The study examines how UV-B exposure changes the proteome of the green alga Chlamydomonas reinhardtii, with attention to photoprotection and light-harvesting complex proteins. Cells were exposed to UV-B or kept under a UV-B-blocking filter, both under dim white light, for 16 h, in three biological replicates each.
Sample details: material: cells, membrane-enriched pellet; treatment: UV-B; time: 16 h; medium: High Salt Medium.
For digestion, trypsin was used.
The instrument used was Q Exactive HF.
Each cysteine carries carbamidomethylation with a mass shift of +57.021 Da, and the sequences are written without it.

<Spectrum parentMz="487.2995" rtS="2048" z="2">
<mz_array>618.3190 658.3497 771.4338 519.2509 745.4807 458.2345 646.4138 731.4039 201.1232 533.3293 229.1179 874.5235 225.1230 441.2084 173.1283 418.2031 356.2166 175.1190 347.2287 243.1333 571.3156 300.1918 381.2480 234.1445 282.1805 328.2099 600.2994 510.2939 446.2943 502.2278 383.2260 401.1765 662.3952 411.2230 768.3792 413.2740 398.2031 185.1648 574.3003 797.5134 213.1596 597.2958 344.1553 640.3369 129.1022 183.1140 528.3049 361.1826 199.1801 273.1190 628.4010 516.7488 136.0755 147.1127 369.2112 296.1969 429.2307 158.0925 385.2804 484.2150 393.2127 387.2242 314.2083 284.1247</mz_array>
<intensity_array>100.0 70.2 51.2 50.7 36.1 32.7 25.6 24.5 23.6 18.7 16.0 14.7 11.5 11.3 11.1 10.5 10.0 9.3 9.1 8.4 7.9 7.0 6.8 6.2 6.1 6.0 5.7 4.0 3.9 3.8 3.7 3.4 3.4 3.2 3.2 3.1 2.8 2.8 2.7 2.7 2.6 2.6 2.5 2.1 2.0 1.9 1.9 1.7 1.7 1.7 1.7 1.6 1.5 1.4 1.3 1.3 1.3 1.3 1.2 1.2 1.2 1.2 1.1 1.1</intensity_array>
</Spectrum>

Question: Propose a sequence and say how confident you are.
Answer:
1) VEVLSVISK: very strong, 99%

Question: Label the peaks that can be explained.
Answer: 129.1022 [y1-H2O], 147.1127 [y1], 201.1232 [a2], 229.1179 [b2], 234.1445 [y2], 300.1918 [a3], 347.2287 [y3], 387.2242 [SVIS internal], 413.2740 [LSVI internal], 429.2307 [EVLS internal], 446.2943 [y4], 510.2939 [b5-H2O], 528.3049 [b5], 533.3293 [y5], 628.4010 [y6-H2O], 646.4138 [y6], 745.4807 [y7], 874.5235 [y8]

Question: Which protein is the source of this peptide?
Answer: peptidylprolyl isomerase (CHLRE_10g466850v5, A0A2K3DCA6), residues 162 to 170.